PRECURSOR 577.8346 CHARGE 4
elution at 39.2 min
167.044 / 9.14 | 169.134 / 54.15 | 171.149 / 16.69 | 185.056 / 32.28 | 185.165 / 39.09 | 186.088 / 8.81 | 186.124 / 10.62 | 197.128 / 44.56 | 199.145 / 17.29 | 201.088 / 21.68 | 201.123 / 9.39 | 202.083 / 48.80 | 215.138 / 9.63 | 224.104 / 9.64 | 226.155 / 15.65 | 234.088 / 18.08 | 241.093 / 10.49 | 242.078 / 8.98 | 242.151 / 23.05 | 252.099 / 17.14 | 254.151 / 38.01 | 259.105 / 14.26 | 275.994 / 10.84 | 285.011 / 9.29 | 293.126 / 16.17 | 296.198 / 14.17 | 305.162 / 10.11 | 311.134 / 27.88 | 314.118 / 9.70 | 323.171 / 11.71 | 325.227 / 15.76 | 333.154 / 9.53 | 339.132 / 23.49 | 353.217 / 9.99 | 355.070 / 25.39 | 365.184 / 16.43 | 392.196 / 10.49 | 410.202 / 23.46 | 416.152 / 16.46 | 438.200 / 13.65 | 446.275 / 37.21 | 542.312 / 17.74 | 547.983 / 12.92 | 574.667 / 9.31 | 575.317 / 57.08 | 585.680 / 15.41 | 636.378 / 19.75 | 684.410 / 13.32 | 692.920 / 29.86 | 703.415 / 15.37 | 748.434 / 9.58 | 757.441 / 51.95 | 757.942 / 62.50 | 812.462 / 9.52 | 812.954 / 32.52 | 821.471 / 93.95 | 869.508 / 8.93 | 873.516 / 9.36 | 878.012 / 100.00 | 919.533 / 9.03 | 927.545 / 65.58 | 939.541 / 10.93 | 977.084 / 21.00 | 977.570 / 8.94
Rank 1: SNGPVVLQELIREGLKE[Carbamidomethyl]LTR, 50%
Neutral mass: 2307.309 Da
Peak labels:
m/z 169.134: int(PV-CO)
m/z 171.149: int(VV-CO)
m/z 185.056: b2-NH3
m/z 186.124: y3-H2O^2
m/z 197.128: int(PV)
m/z 199.145: int(VV)
m/z 202.083: b2
m/z 215.138: int(LT)
m/z 241.093: b3-H2O
m/z 242.078: b3-NH3
m/z 242.151: int(LQ)
m/z 254.151: int(GPV)
m/z 259.105: b3
m/z 296.198: int(PVV)
m/z 339.132: b4-NH3
m/z 353.217: int(GPVV)
m/z 438.200: b5-NH3
m/z 547.983: y13^3
m/z 575.317: y4
m/z 585.680: y14^3
m/z 636.378: y10^2
m/z 684.410: y11-NH3^2
m/z 692.920: y11^2
m/z 703.415: y5
m/z 748.434: y12-H2O^2
m/z 757.441: y12^2
m/z 757.942: y12^2 iso1
m/z 812.462: y13-H2O^2
m/z 812.954: y13-NH3^2
m/z 821.471: y13^2
m/z 869.508: y14-NH3^2
m/z 873.516: y7
m/z 878.012: y14^2
m/z 927.545: y15^2
m/z 977.084: y16^2

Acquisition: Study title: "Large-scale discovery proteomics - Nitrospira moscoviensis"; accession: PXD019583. Organism(s): Nitrospira moscoviensis. Conditions of this sample: strain: M-1; genome: NZ_CP011801.1; material: cells; medium: NOB mineral salts medium with nitrite; setting: membrane bioreactor, steady state; extract: membrane protein fraction (DDM solubilised). Digestion was done with trypsin. The mass spectrometer used for acquisition was Q Exactive.